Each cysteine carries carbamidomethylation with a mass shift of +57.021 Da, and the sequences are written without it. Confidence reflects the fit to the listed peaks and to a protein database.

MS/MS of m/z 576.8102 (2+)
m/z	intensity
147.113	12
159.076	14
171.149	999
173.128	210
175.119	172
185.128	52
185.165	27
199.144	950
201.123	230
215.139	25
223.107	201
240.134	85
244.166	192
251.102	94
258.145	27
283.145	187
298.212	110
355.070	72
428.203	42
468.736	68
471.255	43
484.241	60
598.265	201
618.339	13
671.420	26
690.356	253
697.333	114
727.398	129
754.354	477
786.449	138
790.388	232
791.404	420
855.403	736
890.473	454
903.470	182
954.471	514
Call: VVVTGVEM[+15.9949]FR
Probability: 0.99
Elemental formula: C51H85N13O15S
Monoisotopic mass: 1151.6009 Da
Intensity explained: 78%
Cleavages seen: 6 of 9
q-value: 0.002
Identified fragments: 159.076 = int TG, 171.149 = a2, 173.128 = int VT-CO, 175.119 = y1, 199.144 = b2, 201.123 = int VT, 240.134 = int VTG-H2O, 258.145 = int VTG, 298.212 = b3, 428.203 = y7(2+), 468.736 = y8-H2O(2+), 598.265 = y4, 690.356 = y6-CH4SO, 697.333 = y5, 754.354 = y6, 791.404 = y7-CH4SO, 855.403 = y7, 890.473 = y8-CH4SO, 954.471 = y8

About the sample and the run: Paleoproteomic study of ancient dental calculus from 40 individuals at archaeological sites across the interior Tibetan Plateau, spanning the late Neolithic to the Imperial period, to trace the onset of dairy consumption. Individuals were grouped by whether they came from arable or non-arable (high-altitude steppe) regions. Extraction blanks and ancient sheep bone positive controls were processed with each of five extraction batches. Conditions of this sample: extract: SP3 protein extraction, tryptic peptides. Protease for the digest: trypsin. Mass spectrometer: Q Exactive.